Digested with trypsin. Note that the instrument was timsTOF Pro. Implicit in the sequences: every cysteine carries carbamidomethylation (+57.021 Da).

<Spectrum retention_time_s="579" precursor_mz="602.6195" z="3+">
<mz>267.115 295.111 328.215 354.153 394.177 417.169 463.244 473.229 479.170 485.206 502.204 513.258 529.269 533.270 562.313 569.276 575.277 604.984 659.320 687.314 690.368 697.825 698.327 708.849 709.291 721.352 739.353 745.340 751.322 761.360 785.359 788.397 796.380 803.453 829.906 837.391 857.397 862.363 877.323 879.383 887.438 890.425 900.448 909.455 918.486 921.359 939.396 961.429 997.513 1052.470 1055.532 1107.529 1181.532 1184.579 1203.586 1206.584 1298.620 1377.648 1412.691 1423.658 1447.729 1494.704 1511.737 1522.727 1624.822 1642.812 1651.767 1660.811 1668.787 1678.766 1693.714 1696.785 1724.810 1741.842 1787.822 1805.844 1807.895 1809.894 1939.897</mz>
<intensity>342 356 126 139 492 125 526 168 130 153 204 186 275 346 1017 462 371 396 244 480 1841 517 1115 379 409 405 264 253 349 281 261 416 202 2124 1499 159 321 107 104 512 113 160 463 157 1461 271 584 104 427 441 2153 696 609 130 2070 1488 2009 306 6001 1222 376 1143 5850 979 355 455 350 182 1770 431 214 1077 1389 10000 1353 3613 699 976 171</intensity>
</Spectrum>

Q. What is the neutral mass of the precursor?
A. M = (m/z − 1.00728) × 3 = 1804.837 Da.

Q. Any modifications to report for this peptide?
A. Yes, specifically oxidation on M1.

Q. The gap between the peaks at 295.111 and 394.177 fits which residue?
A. Subtraction gives 99.066, which matches the residue mass of valine (V) (99.068).

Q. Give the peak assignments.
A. a2+ = 267.115; b2+ = 295.111; b3+ = 394.177; y3+ = 463.244; b8++ = 502.204; y4+ = 562.313; y5+ = 690.368; y11-H2O++ = 697.825; y11-NH3++ = 698.327; b6+ = 751.322; y6+ = 803.453; y13++ = 829.906; y7+ = 918.486; b8-CH4SO+ = 939.396; y8+ = 1055.532; y9+ = 1184.579; y10+ = 1298.620; y11+ = 1412.691; y12-NH3+ = 1494.704; y12+ = 1511.737; precursor+ = 1805.844

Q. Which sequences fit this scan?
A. M[Oxidation]FVNNEHDLQVCKR
Certainty: 99%

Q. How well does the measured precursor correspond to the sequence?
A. From the calculated m/z, 602.6189, an error of +1.0 ppm follows.

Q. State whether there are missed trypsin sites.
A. Yes; the enzyme missed 1, after K13.

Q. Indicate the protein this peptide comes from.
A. AP2-associated protein kinase 1 (Aak1, Q3UHJ0), residues 76 to 89.